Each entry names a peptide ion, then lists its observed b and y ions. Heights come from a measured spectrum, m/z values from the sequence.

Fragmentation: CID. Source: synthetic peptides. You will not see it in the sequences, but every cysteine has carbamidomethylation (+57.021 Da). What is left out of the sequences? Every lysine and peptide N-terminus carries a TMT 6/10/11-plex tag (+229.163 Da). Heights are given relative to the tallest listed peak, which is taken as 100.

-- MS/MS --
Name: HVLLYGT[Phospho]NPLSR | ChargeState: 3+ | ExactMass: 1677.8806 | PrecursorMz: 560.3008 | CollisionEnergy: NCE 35
175.119 : 12.00% = y1
233.652 : 3.00% = b2++
236.648 : 2.00% = y4++
262.151 : 11.00% = y2
290.194 : 21.00% = b3++
293.669 : 1.00% = y5++
346.736 : 48.00% = b4++
367.229 : 8.00% = b1
375.235 : 7.00% = y3
412.687 : 2.00% = y7++
428.268 : 30.00% = b5++
456.779 : 38.99% = b6++
466.298 : 62.01% = b2
472.288 : 46.00% = y4
494.218 : 75.00% = y8++
547.286 : 9.00% = b7++
550.760 : 100.00% = y9++
579.382 : 60.01% = b3
586.331 : 18.01% = y5
604.307 : 21.00% = b8++
607.302 : 4.00% = y10++
652.834 : 9.00% = b9++
656.837 : 1.00% = y11++
692.466 : 77.00% = b4
709.376 : 16.00% = b10++
752.892 : 1.00% = b11++
767.345 : 5.00% = y6
824.366 : 33.01% = y7
855.529 : 8.00% = b5
912.550 : 3.00% = b6
987.430 : 26.00% = y8
1100.514 : 4.00% = y9

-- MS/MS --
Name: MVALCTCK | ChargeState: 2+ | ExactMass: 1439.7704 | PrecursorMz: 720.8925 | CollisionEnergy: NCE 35
361.211 : 75.98% = b1
376.276 : 26.00% = y1
460.279 : 77.00% = b2
531.316 : 83.01% = b3
536.306 : 30.00% = y2
637.354 : 42.99% = y3
644.400 : 62.01% = b4
797.385 : 79.98% = y4
804.431 : 20.00% = b5
905.479 : 13.00% = b6
910.469 : 58.01% = y5
981.506 : 100.00% = y6
1065.509 : 13.00% = b7
1080.574 : 66.02% = y7

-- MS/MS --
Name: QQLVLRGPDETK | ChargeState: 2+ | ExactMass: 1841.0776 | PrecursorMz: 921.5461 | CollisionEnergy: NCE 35
358.229 : 6.00% = b1
376.276 : 16.00% = y1
477.323 : 23.00% = y2
486.287 : 11.00% = b2
512.827 : 2.00% = b7++
599.371 : 16.00% = b3
606.366 : 73.00% = y3
618.867 : 29.00% = b9++
622.364 : 1.00% = y9++
683.388 : 4.00% = b10++
698.440 : 18.99% = b4
721.393 : 3.00% = y4
733.912 : 7.00% = b11++
742.935 : 13.00% = y11++
811.524 : 10.00% = b5
818.446 : 8.00% = y5
875.467 : 31.01% = y6
967.625 : 23.00% = b6
1024.646 : 6.00% = b7
1031.568 : 10.00% = y7
1144.652 : 10.00% = y8
1236.726 : 100.00% = b9
1243.721 : 12.00% = y9
1356.805 : 5.00% = y10
1365.769 : 14.00% = b10
1466.816 : 8.00% = b11
1484.863 : 10.00% = y11

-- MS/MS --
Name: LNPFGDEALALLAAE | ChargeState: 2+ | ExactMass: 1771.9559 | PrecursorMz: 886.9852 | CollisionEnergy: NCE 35
403.219 : 10.53% = y4
457.297 : 15.79% = b2
516.303 : 10.53% = y5
587.340 : 10.53% = y6
700.424 : 10.53% = y7
701.418 : 15.79% = b4
758.440 : 31.59% = b5
771.461 : 15.79% = y8
900.504 : 5.27% = y9
1002.509 : 10.53% = b7
1015.531 : 47.40% = y10
1072.552 : 15.79% = y11
1073.547 : 47.40% = b8
1186.631 : 36.86% = b9
1257.668 : 63.17% = b10
1316.673 : 52.63% = y13
1370.752 : 42.13% = b11
1430.716 : 100.00% = y14
1483.836 : 5.27% = b12